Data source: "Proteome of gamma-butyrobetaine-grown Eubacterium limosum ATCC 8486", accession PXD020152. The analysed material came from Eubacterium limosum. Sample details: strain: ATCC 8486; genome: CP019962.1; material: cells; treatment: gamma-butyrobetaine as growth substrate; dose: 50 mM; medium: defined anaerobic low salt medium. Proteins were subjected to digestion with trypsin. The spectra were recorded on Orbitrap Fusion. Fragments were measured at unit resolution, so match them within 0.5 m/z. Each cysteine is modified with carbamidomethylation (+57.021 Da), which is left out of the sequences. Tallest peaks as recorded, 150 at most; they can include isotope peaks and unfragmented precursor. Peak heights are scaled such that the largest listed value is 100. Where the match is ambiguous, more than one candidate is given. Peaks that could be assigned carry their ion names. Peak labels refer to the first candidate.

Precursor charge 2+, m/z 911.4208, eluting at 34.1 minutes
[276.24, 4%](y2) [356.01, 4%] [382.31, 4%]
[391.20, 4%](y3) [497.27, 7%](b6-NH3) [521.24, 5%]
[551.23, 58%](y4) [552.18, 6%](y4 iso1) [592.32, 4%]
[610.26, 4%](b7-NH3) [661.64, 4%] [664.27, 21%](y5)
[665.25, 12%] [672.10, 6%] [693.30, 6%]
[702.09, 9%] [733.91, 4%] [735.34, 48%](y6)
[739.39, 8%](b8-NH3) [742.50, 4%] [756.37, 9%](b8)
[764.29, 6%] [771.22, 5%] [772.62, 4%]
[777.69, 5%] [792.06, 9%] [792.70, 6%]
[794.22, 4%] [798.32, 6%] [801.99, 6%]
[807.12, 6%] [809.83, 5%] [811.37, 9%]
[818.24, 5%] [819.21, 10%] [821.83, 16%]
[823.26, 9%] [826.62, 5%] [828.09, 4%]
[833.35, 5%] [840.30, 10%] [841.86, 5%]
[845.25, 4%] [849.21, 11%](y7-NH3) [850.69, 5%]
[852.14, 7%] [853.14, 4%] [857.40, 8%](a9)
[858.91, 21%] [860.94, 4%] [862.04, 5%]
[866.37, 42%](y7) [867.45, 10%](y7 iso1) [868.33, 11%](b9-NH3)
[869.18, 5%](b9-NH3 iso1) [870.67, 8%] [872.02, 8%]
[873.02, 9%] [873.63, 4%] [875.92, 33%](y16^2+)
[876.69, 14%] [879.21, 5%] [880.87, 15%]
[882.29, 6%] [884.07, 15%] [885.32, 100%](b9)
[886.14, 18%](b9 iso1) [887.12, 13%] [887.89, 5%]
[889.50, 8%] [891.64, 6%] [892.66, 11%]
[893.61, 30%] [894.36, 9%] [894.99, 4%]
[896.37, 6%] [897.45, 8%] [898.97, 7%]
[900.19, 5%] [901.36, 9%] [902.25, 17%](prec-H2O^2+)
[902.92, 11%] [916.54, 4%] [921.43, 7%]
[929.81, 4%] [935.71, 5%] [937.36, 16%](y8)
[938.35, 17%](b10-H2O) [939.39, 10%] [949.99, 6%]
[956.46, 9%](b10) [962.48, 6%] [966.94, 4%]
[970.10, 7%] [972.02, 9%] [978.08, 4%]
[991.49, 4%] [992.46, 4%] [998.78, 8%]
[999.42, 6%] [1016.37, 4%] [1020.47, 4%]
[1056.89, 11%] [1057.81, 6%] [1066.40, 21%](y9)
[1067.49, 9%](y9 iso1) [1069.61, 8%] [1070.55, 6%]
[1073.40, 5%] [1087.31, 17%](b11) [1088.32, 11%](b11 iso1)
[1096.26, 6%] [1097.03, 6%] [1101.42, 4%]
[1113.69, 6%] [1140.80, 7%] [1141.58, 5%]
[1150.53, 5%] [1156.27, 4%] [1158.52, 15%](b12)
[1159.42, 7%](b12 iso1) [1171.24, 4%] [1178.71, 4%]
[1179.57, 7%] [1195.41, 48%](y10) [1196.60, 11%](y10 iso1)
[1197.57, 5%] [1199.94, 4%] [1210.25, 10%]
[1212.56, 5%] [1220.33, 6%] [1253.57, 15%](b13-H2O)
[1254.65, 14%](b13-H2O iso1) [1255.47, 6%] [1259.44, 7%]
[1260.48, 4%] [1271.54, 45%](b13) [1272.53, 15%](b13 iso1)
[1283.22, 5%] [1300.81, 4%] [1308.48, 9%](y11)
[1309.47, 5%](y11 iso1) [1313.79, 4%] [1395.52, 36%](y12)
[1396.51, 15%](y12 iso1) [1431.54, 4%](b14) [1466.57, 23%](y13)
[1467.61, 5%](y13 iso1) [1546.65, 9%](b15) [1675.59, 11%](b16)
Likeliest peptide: ANGIASLEEAMAICDEK
Assignment confidence: high, 99%
Lower-ranked matches: nothing close
Theoretical neutral mass: 1820.8285 Da
Precursor mass error: -0.8 ppm
Backbone bonds with an ion: 14 of 16
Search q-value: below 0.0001
Measured neutral mass: 1820.827 Da
Order not shown by the fragments: N2-I4